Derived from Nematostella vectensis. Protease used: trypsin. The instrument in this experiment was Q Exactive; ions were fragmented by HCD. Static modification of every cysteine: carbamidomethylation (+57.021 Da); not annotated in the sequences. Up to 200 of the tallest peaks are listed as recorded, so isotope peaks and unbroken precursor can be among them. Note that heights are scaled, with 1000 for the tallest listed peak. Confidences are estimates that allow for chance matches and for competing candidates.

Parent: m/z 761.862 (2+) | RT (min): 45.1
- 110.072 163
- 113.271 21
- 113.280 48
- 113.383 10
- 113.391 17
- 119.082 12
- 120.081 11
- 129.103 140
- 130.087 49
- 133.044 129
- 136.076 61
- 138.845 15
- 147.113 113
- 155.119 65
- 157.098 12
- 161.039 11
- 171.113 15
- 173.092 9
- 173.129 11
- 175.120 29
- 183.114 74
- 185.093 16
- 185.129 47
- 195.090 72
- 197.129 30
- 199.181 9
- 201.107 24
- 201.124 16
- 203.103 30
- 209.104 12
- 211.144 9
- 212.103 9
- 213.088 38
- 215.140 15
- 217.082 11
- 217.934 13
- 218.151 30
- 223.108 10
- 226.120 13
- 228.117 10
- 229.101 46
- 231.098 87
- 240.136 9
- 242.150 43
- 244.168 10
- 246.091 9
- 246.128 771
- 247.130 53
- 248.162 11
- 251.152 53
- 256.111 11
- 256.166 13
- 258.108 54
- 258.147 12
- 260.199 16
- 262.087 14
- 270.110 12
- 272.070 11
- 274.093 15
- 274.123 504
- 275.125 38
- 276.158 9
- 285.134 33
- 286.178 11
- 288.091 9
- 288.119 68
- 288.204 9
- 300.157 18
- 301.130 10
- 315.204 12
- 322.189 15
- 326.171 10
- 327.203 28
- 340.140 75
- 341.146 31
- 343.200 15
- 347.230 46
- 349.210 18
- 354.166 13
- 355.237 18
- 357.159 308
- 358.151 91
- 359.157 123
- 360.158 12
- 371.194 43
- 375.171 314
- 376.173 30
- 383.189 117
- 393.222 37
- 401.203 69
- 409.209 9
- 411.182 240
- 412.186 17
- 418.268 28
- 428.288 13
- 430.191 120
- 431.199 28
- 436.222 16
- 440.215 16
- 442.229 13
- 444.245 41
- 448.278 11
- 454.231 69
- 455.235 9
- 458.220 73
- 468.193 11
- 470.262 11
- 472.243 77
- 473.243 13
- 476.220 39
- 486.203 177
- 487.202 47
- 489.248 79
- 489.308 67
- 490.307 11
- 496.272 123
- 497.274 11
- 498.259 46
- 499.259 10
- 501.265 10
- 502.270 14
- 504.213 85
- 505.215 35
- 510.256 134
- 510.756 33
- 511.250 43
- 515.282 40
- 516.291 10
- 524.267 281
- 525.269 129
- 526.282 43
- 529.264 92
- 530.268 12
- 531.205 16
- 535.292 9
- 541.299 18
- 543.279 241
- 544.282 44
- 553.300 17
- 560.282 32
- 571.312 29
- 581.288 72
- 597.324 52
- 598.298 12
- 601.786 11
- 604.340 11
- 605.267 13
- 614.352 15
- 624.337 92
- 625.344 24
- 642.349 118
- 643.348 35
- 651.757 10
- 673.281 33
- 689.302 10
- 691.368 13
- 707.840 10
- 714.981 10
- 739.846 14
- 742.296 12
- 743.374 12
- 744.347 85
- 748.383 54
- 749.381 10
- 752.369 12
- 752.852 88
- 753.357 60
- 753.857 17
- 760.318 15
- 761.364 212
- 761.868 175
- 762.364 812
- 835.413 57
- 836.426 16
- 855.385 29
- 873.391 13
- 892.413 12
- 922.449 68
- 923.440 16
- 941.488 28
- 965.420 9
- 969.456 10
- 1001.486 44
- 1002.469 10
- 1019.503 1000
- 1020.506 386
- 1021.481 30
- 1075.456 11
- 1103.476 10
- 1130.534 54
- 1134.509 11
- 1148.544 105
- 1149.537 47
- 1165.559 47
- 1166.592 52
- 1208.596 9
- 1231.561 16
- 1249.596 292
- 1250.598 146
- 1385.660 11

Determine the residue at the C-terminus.
Lysine [K].

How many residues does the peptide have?
Number of residues: 15.

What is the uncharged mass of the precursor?
The neutral mass is 1521.709 Da, from (m/z − 1.00728) × 2.

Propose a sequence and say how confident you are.
CLTEPSSGSDAASIK
How sure: 99%
Alternatives: -

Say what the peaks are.
1019.50  y11
246.13  a2
274.12  b2
1020.51  y11 M+1
375.17  b3
357.16  b3-H2O
1249.60  y13
486.20  b4-H2O
1250.60  y13 M+1
129.10  y1-H2O
510.26  y11++
133.04  a1
147.11  y1
1148.54  y12
752.85  parent-H2O++
231.10  internal TE
504.21  b4
183.11  internal SI-H2O
922.45  y10
489.31  y5
753.36  parent-H2O++ M+1
835.41  y9
258.11  internal DAA
1130.53  y12-H2O
748.38  y8
247.13  a2 M+1
130.09  y1-NH3
487.20  b4-H2O M+1
347.23  y3
1001.49  y11-H2O
476.22  a4
213.09  internal TE-H2O
275.13  b2 M+1
505.22  b4 M+1
510.76  y11++ M+1
376.17  b3 M+1
203.10  internal TE-CO
197.13  internal LT-H2O
418.27  y4
753.86  parent-H2O++ M+2
185.09  internal PS
531.21  internal PSSGSD
201.12  internal SI
260.20  y2
215.14  internal LT
343.20  internal AASI
691.37  y7
157.10  internal PS-CO
173.13  internal SI-CO
490.31  y5 M+1
256.11  b2-H2O
1002.47  y11-NH3
749.38  y8 M+1
409.21  y9-H2O++

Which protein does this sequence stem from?
Very long-chain specific acyl-CoA dehydrogenase, mitochondrial (NEMVEDRAFT_v1g226991, A7SA87), residues 141 to 155.

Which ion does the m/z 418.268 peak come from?
m/z 418.268 is identified as y4, representing the last 4 residues (ASIK), charge 1+.

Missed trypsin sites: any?
None.

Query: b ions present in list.
b2, b3 and b4.